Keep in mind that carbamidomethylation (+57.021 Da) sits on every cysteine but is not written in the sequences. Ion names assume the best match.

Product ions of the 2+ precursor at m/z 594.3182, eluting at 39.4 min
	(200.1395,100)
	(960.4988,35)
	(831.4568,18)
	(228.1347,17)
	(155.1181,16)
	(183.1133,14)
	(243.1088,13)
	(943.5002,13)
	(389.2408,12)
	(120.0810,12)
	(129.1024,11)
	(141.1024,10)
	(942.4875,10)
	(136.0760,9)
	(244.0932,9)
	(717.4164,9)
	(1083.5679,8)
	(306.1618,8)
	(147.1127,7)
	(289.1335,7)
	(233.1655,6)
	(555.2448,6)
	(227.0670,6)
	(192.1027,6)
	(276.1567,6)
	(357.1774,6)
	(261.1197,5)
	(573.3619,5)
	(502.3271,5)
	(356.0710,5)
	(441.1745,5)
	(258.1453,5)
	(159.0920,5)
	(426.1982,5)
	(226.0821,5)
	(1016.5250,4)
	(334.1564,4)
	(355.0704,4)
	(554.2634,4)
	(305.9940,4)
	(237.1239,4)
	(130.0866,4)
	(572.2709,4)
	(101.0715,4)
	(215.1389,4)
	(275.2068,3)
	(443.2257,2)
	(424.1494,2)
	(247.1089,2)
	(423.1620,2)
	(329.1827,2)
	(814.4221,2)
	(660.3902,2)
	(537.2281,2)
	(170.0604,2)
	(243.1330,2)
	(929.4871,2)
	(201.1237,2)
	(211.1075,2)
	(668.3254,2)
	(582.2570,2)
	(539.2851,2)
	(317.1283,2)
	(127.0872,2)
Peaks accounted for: 129.10 is y1-H2O, 130.09 is y1-NH3, 147.11 is y1, 200.14 is a2, 211.11 is b2-NH3, 215.14 is int. IE-CO, 226.08 is int. EN-H2O, 228.13 is b2, 243.13 is int. IE, 244.09 is int. EN, 258.15 is y2-H2O, 276.16 is y2, 329.18 is a3, 357.18 is b3, 389.24 is y3, 502.33 is y4, 573.36 is y5, 660.39 is y6, 717.42 is y7, 814.42 is y8-NH3, 831.46 is y8, 942.49 is y9-H2O, 960.50 is y9
What it could be:
1) NIENGSALIEK	0.99
Mods: none
Calculated monoisotopic mass: 1186.6194 Da
Precursor mass error: +2.1 ppm
Matched intensity: 56%
Bonds covered: 9 of 10
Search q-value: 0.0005
Protein match: Conjugative transposon protein Tn1549-like, CTn2-Orf17 (CD630_04220, Q188L3)
Species: Clostridioides difficile
Order not shown by the fragments: N1-I2

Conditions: The sample was obtained from Clostridioides difficile 630. Recorded for this sample: strain: 630; material: spores; extract: total spore proteins, urea 8 M. Digestion enzyme: trypsin. Instrument: Q Exactive HF, HCD.